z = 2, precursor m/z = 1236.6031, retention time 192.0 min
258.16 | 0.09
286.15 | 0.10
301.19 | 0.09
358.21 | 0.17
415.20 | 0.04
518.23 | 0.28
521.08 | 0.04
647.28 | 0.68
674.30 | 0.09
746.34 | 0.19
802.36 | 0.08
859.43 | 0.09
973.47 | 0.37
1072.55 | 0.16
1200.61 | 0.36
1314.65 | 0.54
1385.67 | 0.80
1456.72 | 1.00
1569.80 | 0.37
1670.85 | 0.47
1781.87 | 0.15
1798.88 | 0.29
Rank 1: WVEC[+57.0215]VQTLAANGAVNLVEC[+57.0215]GPGK
How sure: almost certain
Molecular formula: C106H170N30O34S2 | Error: -0.8 ppm | Explained intensity: 99% | Bond coverage: 17 of 22 | Source protein: Malonyl CoA-acyl carrier protein transacylase (fabD, Q88LL7) | Residues: 258-280 | Neutral mass: 2471.192 Da
Marked peaks: 258.16: a2; 286.15: b2; 301.19: y3; 358.21: y4; 415.20: b3; 518.23: y5; 647.28: y6; 674.30: b5; 746.34: y7; 802.36: b6; 859.43: y8; 973.47: y9; 1072.55: y10; 1200.61: y12; 1314.65: y13; 1385.67: y14; 1456.72: y15; 1569.80: y16; 1670.85: y17; 1781.87: y18-NH3; 1798.88: y18

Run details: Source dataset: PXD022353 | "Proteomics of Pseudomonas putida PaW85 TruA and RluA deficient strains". The sample was prepared from Pseudomonas putida KT2440. The sample: strain: PaW85 (KT2440 isogenic); material: whole cells; genotype: rluA deletion; medium: M9 glucose + casamino acids; time: mid-log phase. The sample was digested using trypsin. Spectra from LTQ Orbitrap XL.